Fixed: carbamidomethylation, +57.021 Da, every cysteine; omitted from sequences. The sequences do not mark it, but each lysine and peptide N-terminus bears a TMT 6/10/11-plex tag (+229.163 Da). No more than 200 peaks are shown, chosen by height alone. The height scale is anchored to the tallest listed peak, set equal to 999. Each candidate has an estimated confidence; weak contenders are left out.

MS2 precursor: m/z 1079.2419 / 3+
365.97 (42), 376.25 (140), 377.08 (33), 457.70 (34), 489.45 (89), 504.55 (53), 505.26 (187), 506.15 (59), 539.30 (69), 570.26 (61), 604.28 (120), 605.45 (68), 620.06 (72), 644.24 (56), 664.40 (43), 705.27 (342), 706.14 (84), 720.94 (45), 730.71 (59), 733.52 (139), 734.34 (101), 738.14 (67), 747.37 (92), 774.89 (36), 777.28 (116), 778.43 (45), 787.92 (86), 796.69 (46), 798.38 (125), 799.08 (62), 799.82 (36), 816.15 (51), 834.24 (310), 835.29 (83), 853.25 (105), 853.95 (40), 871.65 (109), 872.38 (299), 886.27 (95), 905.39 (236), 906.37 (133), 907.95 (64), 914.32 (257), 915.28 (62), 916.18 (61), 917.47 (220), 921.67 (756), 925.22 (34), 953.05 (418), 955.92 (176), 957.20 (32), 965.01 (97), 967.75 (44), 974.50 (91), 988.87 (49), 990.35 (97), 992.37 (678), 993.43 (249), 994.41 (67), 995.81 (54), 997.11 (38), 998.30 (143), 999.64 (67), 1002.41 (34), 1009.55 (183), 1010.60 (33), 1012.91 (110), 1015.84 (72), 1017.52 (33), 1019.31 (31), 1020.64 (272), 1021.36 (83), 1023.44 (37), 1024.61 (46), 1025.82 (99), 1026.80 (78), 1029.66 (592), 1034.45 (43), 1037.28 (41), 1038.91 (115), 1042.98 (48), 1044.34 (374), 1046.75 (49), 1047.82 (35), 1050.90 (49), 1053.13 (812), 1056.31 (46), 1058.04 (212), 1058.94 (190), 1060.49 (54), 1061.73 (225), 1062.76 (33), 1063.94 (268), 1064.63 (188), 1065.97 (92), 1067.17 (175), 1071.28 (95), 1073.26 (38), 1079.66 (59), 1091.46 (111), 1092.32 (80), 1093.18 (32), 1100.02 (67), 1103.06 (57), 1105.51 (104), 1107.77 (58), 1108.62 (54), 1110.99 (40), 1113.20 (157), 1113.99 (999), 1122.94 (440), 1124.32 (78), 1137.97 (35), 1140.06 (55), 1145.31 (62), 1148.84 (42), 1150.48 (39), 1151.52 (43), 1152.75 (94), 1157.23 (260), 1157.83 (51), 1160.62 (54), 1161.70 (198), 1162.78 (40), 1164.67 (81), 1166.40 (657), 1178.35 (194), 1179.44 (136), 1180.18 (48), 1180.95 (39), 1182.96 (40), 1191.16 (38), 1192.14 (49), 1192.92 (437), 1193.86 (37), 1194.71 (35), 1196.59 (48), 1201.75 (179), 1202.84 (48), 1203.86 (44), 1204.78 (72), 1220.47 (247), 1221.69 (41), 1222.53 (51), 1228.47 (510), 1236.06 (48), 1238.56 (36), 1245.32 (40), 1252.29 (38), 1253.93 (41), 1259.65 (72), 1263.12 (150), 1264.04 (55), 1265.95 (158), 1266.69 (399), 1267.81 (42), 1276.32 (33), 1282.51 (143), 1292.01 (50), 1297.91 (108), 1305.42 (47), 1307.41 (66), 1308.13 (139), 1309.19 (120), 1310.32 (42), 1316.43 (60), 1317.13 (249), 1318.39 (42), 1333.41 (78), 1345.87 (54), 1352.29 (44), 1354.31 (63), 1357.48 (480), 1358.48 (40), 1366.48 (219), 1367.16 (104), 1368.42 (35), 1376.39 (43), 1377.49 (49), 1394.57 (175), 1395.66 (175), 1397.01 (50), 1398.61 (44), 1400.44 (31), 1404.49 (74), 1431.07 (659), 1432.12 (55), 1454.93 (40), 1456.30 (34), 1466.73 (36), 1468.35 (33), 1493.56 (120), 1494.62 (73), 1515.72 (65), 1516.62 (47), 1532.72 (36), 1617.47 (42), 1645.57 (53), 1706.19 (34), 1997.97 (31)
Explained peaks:
- y1, 376.25
- y2, 505.26
- y3, 604.28
- y4, 705.27
- y5, 834.24
- y6, 905.39
- y7, 992.37
- y8, 1091.46
- y11, 1394.57
- y12, 1493.56
- y12++, 747.37
- y18++, 1113.20
- y19++, 1161.70
- b5, 777.28
- b6, 914.32
- b9, 1238.56
- b11, 1466.73
- b12++, 798.38
- b13++, 872.38
- b14++, 921.67
- b15++, 965.01
- b16++, 1029.66
- b18++, 1122.94
- b19++, 1166.40
- b20++, 1201.75
- b21++, 1265.95
- b23++, 1366.48
- b24++, 1431.07
- y16-H2O++, 990.35
- b9-H2O, 1220.47
- b15-H2O++, 955.92
- b17-H2O++, 1063.94
- b18-NH3++ or b18-H2O++, 1113.99
- b20-NH3++ or b20-H2O++, 1192.92
- y1 isotope, 377.08
- y4 isotope, 706.14
- b5 isotope, 778.43
- y5 isotope, 835.29
- y6 isotope, 906.37
- b6 isotope, 915.28
- y8 isotope, 1092.32
- y11 isotope, 1395.66
- y12 isotope, 1494.62
Match: AYLSLHPQVLDEFVSESVSAETVEK [almost certain, 99%]
Calculated mass: 3234.7066 Da
Precursor error: -0.8 ppm

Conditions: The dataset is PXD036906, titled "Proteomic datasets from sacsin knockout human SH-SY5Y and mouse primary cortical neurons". Taxonomy: Mus musculus. The peptides result from digestion with trypsin. The data were collected using CID fragmentation. Fragment tolerance: 0.5 m/z.